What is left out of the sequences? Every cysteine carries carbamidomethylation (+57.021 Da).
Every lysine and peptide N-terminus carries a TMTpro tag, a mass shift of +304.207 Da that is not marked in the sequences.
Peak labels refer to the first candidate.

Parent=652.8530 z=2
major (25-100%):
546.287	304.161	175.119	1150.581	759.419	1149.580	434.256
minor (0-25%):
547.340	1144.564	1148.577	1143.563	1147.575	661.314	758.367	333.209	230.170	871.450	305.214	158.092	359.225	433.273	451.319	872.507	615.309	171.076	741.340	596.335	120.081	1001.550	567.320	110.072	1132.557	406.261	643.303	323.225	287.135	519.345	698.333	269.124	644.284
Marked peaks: y(1) (175.119), y(2) (304.161), y(4) (546.287), y(5) (661.314), y(6) (758.367), y(7) (871.450), b(1) (434.256), b(2) (547.340), b(4) (759.419), b(5) (872.507), b(6) (1001.550), y(1)-17 (158.092), y(2)-17 (287.135), y(5)-18 (643.303), y(5)-17 (644.284), y(6)-17 (741.340), a(1) (406.261), a(2) (519.345), whole tag (305.214)
What it could be:
  ELPN(deam)IEER (99%)
Molecular formula: C50[13C]7H94N12[15N]2O20
Bonds covered: 7 of 7
Source protein: Collagen alpha-3(VI) chain (COL6A3, P12111)
Position in protein: 1601-1608
Species: Homo sapiens
Observed mass: 1303.691 Da

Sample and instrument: Taxonomy: Homo sapiens. Protease for the digest: trypsin. Fragmentation was carried out by HCD, with Orbitrap Exploris 480 as the instrument.